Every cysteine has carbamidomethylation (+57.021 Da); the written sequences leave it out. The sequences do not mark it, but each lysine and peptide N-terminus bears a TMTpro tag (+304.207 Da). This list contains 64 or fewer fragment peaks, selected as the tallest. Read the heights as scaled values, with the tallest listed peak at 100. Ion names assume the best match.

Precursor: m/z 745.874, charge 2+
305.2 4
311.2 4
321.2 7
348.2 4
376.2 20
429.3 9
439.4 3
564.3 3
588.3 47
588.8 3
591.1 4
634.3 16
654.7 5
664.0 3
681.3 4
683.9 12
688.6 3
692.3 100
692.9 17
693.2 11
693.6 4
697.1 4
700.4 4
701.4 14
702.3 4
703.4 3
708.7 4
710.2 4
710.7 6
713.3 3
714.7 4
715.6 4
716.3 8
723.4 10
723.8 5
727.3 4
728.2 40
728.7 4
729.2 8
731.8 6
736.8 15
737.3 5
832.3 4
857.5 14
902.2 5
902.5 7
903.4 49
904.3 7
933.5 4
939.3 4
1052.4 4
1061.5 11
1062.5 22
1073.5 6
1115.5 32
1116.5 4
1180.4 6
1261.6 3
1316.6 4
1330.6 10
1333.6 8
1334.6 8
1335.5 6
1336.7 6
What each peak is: 634.3 is y6; 903.4 is y9 +GPD; 1115.5 is y11 +PD; 376.2 is b1 +A; 588.3 is b3 +PD; 857.5 is b6 +GPD; 1316.6 is b11; 348.2 is a1; 736.8 is precursor-18^2+; 904.3 is y9 M+1; 1116.5 is y11 M+1
Matches:
* APDGPDATTGER	highly likely, 90%
Elemental formula: C55[13C]7H100N16[15N]2O24 | Explained intensity: 32% | Bonds covered: 4 of 11 | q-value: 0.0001 | From protein: Putative monooxygenase (KY5_4991c, A0A291QE79) | Precursor neutral mass: 1489.733 Da | Order not fixed by the main ion series: P2-D3, G4-D6, A7-E11

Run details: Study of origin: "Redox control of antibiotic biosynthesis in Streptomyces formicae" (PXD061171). In terms of species, the sample is from Streptomyces formicae. The sample: material: whole-cell biomass; medium: SFM agar; time: 5 days growth. Digest: trypsin. Instrument: Orbitrap Eclipse (fragmentation by CID). MS2 resolution: low (0.5 m/z tolerance).